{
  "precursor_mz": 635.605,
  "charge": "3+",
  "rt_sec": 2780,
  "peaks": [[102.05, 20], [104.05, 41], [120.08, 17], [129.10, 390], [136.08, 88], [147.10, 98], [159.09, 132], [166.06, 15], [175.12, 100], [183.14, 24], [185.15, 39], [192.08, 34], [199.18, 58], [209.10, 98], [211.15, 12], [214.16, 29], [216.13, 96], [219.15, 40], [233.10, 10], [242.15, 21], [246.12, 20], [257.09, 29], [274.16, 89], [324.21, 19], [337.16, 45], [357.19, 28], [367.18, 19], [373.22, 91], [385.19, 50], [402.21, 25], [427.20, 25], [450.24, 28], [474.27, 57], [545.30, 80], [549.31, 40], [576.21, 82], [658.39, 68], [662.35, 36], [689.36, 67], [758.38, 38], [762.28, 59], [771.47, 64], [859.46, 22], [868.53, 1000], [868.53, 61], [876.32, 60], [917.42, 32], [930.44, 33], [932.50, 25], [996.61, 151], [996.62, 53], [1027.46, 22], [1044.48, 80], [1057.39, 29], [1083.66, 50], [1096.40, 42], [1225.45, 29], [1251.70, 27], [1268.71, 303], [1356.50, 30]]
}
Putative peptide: AHQLVMEGYNWC[Methylthio]HDR
Assignment confidence: near certain, 99%
Calculated monoisotopic mass: 1903.7916 Da; Share of listed intensity explained: 21%; Bonds covered: 11 of 14; Observed mass: 1903.793 Da; Order not shown by the fragments: A1-H2, G8-Y9, H13-D14
Peak labels: imm. W 159.09, y1 175.12, b2 209.10, imm. Y 136.08, y4 576.21, y6 876.32, y5 762.28, b3 337.16, y8 1096.40, imm. M 104.05, b5 549.31, b6-H2O 662.35, y10 1356.50, y9 1225.45, b4 450.24, y3 427.20

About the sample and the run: The sample was prepared from Acipenser baerii. Comparative proteomic study of eggs and ovarian fluid collected from the same five hormonally stimulated Siberian sturgeon females in the spawning season. The aim was to characterise the protein composition of both materials and identify differentially abundant proteins and their functions. Protein digestion was performed with trypsin. Recorded on Orbitrap Exploris 480.